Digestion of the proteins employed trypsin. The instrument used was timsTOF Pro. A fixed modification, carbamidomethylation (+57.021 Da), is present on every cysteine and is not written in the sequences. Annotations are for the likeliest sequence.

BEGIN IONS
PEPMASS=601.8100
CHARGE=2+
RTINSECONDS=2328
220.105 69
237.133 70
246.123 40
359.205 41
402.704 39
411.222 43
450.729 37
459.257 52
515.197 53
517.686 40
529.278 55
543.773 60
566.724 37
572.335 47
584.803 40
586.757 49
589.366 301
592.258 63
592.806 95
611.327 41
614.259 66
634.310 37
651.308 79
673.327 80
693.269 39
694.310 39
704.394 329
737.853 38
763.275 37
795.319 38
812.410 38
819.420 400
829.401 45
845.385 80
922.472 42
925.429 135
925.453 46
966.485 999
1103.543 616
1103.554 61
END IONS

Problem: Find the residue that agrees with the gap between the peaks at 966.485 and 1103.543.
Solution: Subtraction gives 137.058, which matches the residue mass of histidine (H) (137.059).

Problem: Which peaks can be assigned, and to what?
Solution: b2 (237.133); y4-NH3 (459.257); y9-NH3++ (543.773); y5-NH3 (572.335); y5 (589.366); precursor-H2O++ (592.806); b5 (614.259); y6 (704.394); y7 (819.420); y8 (966.485); y9 (1103.543)

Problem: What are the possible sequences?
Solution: VHFDDLTVTR
Posterior probability: 0.99
Other possibilities: -

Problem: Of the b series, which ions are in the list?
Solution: b2 and b5.